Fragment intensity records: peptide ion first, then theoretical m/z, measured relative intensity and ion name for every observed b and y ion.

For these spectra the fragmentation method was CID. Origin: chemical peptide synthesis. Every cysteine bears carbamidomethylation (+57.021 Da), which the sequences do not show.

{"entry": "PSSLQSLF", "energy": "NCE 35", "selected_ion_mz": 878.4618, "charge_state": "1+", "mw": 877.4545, "mzs": [272.124, 366.202, 385.208, 494.261, 513.267, 600.299, 607.345, 694.377, 713.383, 781.409], "intensities": [2, 2, 9, 13, 75, 22, 3, 5, 100, 1], "ann": ["b3+", "y3+", "b4+", "y4+", "b5+", "b6+", "y5+", "y6+", "b7+", "y7+"]}

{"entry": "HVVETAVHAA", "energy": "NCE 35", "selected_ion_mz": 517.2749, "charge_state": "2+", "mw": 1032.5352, "mzs": [237.135, 298.151, 319.169, 336.203, 397.219, 437.233, 448.745, 465.246, 468.257, 472.751, 566.293, 569.304, 637.330, 698.347, 736.399, 797.415, 873.458, 896.484], "intensities": [36, 14, 1, 4, 4, 100, 12, 7, 9, 60, 2, 6, 10, 12, 28, 80, 1, 11], "ann": ["b2+", "y3+", "b6++", "b3+", "y4+", "b8++", "y9++", "b4+", "y5+", "b9++", "b5+", "y6+", "b6+", "y7+", "b7+", "y8+", "b8+", "y9+"]}

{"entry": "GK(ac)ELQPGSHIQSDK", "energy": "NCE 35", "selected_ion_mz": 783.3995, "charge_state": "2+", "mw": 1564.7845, "mzs": [228.134, 349.172, 357.177, 470.261, 477.230, 484.743, 590.314, 598.320, 605.315, 669.836, 695.372, 710.347, 727.373, 752.394, 814.405, 839.426, 871.427, 968.480, 976.485, 1089.569, 1096.538, 1209.622, 1217.627, 1304.659, 1338.665, 1419.686], "intensities": [4, 3, 14, 10, 3, 2, 3, 11, 1, 5, 1, 2, 4, 1, 2, 1, 3, 100, 2, 6, 7, 6, 5, 1, 3, 2], "ann": ["b2+", "y3+", "b3+", "b4+", "y4+", "y9++", "y5+", "b5+", "y11++", "y12++", "b6+", "b13++", "y6+", "b7+", "y7+", "b8+", "y8+", "y9+", "b9+", "b10+", "y10+", "y11+", "b11+", "b12+", "y12+", "b13+"]}

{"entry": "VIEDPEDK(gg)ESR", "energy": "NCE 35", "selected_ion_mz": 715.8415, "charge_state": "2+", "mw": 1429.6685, "mzs": [213.160, 262.151, 342.202, 391.194, 457.229, 487.731, 545.244, 609.765, 633.331, 666.307, 683.325, 748.358, 798.352, 877.401, 974.454, 1040.490, 1089.481, 1169.532, 1218.523, 1256.564], "intensities": [8, 11, 11, 7, 24, 73, 20, 41, 23, 19, 4, 12, 9, 5, 100, 4, 42, 7, 39, 2], "ann": ["b2+", "y2+", "b3+", "y3+", "b4+", "y7++", "y8++", "y9++", "y4+", "y10++", "b6+", "y5+", "b7+", "y6+", "y7+", "b8+", "y8+", "b9+", "y9+", "b10+"]}

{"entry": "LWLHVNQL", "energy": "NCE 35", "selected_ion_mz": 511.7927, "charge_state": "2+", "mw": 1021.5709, "mzs": [260.160, 300.171, 362.211, 374.203, 382.216, 413.255, 446.245, 455.251, 473.272, 550.314, 610.331, 649.382, 723.415, 763.425, 891.484, 909.494], "intensities": [9, 22, 1, 9, 4, 4, 100, 13, 5, 7, 5, 11, 30, 13, 21, 4], "ann": ["y2+", "b2+", "y6++", "y3+", "b6++", "b3+", "b7++", "y7++", "y4+", "b4+", "y5+", "b5+", "y6+", "b6+", "b7+", "y7+"]}

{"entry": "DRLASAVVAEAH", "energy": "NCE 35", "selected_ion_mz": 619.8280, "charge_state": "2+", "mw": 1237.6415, "mzs": [227.114, 272.135, 313.169, 348.687, 356.156, 357.201, 385.219, 406.735, 427.194, 442.253, 456.257, 484.264, 506.775, 526.262, 542.293, 543.289, 562.315, 614.326, 696.367, 713.394, 783.400, 812.462, 854.437, 883.500, 967.521, 1012.542, 1083.579], "intensities": [16, 3, 4, 1, 6, 4, 2, 9, 17, 11, 4, 2, 8, 14, 6, 2, 65, 1, 2, 25, 4, 48, 4, 22, 5, 53, 100], "ann": ["y2+", "b2+", "y6++", "y7++", "y3+", "b7++", "b3+", "b8++", "y4+", "b9++", "b4+", "y10++", "b10++", "y5+", "b11++", "b5+", "y11++", "b6+", "y7+", "b7+", "y8+", "b8+", "y9+", "b9+", "y10+", "b10+", "b11+"]}

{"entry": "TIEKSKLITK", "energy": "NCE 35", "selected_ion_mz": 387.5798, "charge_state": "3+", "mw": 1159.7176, "mzs": [147.113, 215.139, 237.668, 248.160, 344.182, 345.231, 361.245, 400.747, 409.279, 457.289, 472.277, 473.800, 474.329, 507.813, 530.342, 687.404, 689.456, 800.488], "intensities": [3, 15, 4, 3, 4, 3, 8, 4, 7, 4, 2, 100, 51, 4, 24, 2, 4, 3], "ann": ["y1+", "b2+", "y4++", "y2+", "b3+", "y6++", "y3+", "b7++", "y7++", "b8++", "b4+", "y8++", "y4+", "b9++", "y9++", "b6+", "y6+", "b7+"]}

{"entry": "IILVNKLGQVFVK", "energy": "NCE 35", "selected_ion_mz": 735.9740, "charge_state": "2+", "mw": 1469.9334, "mzs": [227.175, 246.181, 340.259, 341.237, 393.250, 395.745, 426.289, 439.328, 459.792, 490.319, 492.318, 516.814, 553.371, 566.348, 613.387, 620.377, 622.890, 662.921, 677.398, 679.432, 681.466, 790.482, 794.550, 851.571, 918.577, 979.630, 1032.620, 1078.698, 1131.688, 1225.767, 1244.772, 1324.835], "intensities": [9, 5, 18, 3, 17, 1, 1, 12, 2, 1, 13, 19, 10, 27, 3, 10, 100, 4, 69, 17, 22, 54, 27, 7, 2, 9, 51, 15, 16, 8, 12, 18], "ann": ["b2+", "y2+", "b3+", "b6++", "y3+", "y7++", "b8++", "b4+", "y8++", "b9++", "y4+", "y9++", "b5+", "y10++", "b11++", "y5+", "y11++", "b12++", "y6+", "y12++", "b6+", "y7+", "b7+", "b8+", "y8+", "b9+", "y9+", "b10+", "y10+", "b11+", "y11+", "b12+"]}

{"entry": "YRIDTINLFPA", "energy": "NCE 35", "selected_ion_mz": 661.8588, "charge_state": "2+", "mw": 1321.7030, "mzs": [187.108, 334.176, 495.274, 548.283, 561.303, 568.809, 617.335, 762.414, 876.457, 989.541, 1136.610], "intensities": [8, 9, 7, 1, 5, 25, 11, 7, 2, 20, 100], "ann": ["y2+", "y3+", "b8++", "b4+", "y5+", "b9++", "b10++", "b6+", "b7+", "b8+", "b9+"]}

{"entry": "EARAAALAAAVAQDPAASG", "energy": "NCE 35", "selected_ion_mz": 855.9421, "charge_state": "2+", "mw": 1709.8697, "mzs": [402.198, 499.262, 517.225, 533.804, 570.299, 597.833, 645.284, 655.347, 683.383, 703.873, 716.321, 739.392, 754.421, 755.902, 774.910, 815.389, 818.426, 825.458, 886.427, 896.495, 957.464, 995.563, 1028.501, 1066.600, 1141.585, 1194.659, 1212.622, 1309.686], "intensities": [28, 6, 14, 1, 8, 1, 10, 5, 20, 6, 68, 13, 19, 6, 24, 24, 17, 21, 12, 29, 11, 100, 9, 20, 4, 28, 2, 35], "ann": ["y5+", "b5+", "y6+", "b12++", "b6+", "b13++", "y7+", "b14++", "b7+", "b15++", "y8+", "b16++", "b8+", "y17++", "b17++", "y9+", "b18++", "b9+", "y10+", "b10+", "y11+", "b11+", "y12+", "b12+", "y13+", "b13+", "y14+", "b14+"]}